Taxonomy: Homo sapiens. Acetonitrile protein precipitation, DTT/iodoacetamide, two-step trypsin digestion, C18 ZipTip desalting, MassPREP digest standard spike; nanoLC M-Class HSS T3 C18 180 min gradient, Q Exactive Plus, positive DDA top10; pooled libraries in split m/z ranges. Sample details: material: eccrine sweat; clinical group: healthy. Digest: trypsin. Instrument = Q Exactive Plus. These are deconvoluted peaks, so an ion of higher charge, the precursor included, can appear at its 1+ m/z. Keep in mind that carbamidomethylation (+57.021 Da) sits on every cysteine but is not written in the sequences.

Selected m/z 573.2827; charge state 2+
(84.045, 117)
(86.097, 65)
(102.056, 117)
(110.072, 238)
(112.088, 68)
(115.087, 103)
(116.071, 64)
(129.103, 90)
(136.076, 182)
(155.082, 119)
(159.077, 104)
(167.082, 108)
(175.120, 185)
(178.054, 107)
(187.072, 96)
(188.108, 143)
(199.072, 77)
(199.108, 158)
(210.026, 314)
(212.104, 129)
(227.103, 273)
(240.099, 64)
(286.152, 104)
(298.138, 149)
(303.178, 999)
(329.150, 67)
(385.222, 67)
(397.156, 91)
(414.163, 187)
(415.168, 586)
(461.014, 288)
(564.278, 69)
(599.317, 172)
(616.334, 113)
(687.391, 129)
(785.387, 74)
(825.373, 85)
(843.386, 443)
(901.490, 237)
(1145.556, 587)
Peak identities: 84.045 imm(E-H2O); 86.097 imm(L/I); 102.056 a1; 112.088 imm(R-NH3); 175.120 y1; 286.152 y2-NH3; 303.178 y2; 385.222 internal DRL; 564.278 prec-H2O(2+); 687.391 y5; 785.387 y6-NH3; 825.373 b7-H2O; 843.386 b7; 901.490 y7; 1145.556 prec
Assignment: EDVDRLDQR
How sure: 98%
Also possible: -
Modifications: none | Molecular formula: C45H76N16O19 | Calculated monoisotopic mass: 1144.5473 Da | Mass error: +3.1 ppm | Bond coverage: 4 of 8 | From protein: Glycogen phosphorylase, muscle form (PYGM, P00489) | Protein's organism: Oryctolagus cuniculus | Measured neutral mass: 1144.551 Da | Specificity: one end was not made by the enzyme | Order not shown by the fragments: E1-D2, V3-D4, R5-D7